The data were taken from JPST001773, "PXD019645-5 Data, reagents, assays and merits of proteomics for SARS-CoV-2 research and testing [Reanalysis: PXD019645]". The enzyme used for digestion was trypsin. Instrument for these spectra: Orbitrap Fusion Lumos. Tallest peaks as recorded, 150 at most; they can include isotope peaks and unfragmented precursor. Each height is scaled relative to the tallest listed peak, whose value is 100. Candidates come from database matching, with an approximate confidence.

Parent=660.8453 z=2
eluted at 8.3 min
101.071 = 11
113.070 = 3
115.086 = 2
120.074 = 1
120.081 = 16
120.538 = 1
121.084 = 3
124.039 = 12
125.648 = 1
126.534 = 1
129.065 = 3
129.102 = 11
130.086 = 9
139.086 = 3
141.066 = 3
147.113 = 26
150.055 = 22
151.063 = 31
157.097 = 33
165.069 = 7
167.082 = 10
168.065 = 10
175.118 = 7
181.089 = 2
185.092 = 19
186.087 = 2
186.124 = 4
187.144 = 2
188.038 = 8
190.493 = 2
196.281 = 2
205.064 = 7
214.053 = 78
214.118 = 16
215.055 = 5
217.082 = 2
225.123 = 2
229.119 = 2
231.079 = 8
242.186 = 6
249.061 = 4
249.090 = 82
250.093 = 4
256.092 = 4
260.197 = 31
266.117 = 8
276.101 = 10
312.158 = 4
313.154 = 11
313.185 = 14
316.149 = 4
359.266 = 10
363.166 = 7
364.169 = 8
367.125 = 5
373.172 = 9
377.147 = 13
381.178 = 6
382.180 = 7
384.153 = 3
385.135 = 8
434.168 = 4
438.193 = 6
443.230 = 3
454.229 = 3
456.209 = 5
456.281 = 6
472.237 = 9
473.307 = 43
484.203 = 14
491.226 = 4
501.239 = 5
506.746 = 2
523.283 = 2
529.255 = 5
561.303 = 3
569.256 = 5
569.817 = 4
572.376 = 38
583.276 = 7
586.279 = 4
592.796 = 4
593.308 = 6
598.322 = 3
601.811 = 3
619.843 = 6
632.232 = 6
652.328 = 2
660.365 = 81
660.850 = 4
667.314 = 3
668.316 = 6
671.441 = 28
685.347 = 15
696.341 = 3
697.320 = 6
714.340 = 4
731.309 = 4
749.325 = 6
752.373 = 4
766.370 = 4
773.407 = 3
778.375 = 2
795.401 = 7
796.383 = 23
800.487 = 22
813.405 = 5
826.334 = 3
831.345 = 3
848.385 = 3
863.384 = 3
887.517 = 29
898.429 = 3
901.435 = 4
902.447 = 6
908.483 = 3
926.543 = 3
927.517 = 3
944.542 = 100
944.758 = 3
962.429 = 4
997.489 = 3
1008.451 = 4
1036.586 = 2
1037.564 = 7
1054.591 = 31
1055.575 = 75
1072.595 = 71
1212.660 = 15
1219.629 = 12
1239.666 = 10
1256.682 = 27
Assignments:
mz,ion
147.11,y1 +K
260.20,y2 +L
359.27,y3 +V
473.31,y4 +N
572.38,y5 +V
671.44,y6 +V
800.49,y7 +E
887.52,y8 +S
944.54,y9 +G
1072.60,y10 +Q
1219.63,y11 +M[+15.9949]
249.09,b2 +TM[+15.9949]
377.15,b3 +Q
434.17,b4 +G
749.33,b7 +SEV
848.39,b8 +V
962.43,b9 +N
129.10,y1-18
130.09,y1-17
242.19,y2-18
456.28,y4-17
926.54,y9-18
927.52,y9-17
1054.59,y10-18
1055.58,y10-17
601.81,y11-17(2+)
185.09,b2-64
231.08,b2-18
632.23,b6-18
731.31,b7-18
831.35,b8-17
898.43,b9-64
997.49,b10-64
652.33,precursor-17(2+)
186.09,QG internal
186.12,VN-28 internal
214.12,VN internal
217.08,SE internal
229.12,EV internal
276.10,M[+15.9949]Q internal
313.19,VVN internal
316.15,SEV internal
373.17,GSEV internal
101.07,imm Q
250.09,b2+i
Best hit: TM[+15.9949]QGSEVVNVLK
How sure: 99%
Molecular formula: C55H97N15O20S; Theoretical neutral mass: 1319.6755 Da; Share of listed intensity explained: 53%; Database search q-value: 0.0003; Measured neutral mass: 1319.676 Da; Order not fixed by the main ion series: none